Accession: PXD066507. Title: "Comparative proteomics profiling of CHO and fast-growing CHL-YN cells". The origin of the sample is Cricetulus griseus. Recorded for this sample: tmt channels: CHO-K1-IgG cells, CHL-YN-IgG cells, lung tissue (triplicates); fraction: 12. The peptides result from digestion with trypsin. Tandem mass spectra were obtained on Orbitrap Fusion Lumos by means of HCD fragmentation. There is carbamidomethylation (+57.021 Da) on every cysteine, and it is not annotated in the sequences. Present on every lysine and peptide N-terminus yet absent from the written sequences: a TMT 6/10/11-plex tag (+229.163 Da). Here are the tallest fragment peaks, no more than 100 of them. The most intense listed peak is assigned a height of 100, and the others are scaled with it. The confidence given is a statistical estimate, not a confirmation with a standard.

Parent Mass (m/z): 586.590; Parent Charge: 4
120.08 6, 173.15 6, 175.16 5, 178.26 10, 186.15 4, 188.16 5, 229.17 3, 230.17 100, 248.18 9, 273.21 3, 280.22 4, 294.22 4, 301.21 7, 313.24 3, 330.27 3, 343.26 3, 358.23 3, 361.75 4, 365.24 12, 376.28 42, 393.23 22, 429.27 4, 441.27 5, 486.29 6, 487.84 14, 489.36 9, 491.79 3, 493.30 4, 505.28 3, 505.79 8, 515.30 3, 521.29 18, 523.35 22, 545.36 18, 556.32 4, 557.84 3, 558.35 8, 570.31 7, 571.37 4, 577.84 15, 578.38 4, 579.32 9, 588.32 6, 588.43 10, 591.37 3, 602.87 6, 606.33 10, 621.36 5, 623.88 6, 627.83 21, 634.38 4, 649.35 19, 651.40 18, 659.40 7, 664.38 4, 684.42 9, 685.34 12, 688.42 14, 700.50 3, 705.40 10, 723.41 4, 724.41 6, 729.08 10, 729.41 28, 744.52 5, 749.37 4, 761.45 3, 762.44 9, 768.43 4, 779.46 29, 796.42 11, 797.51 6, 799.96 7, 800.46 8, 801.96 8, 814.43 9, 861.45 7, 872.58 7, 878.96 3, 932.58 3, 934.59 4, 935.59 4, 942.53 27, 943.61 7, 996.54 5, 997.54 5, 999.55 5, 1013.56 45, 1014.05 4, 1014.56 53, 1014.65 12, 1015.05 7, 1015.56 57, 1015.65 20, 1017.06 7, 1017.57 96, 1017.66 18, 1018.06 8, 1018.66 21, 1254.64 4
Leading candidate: KYMEEN[Deamidated]DQLKK
Conf.: fairly confident
Alternative assignments: none
Mods: deamidation on N6
Formula: C93[13C]16H179N19[15N]4O30S
Monoisotopic mass: 2342.3327 Da
Cleavages seen: 8 of 10
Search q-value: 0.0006
Order not shown by the fragments: Y2-M3, L9-K10
Fragment annotation:
- 230.17: intact tag
- 294.22: b1^2+
- 376.28: y1
- 441.27: b3^2+
- 487.84: y4^2+
- 505.79: b4^2+
- 545.36: y5^2+
- 570.31: b5^2+
- 602.87: y6^2+
- 627.83: b6^2+
- 685.34: b7^2+
- 723.41: y8-NH3^2+
- 749.37: b8^2+
- 878.96: y10^2+
- 1254.64: b6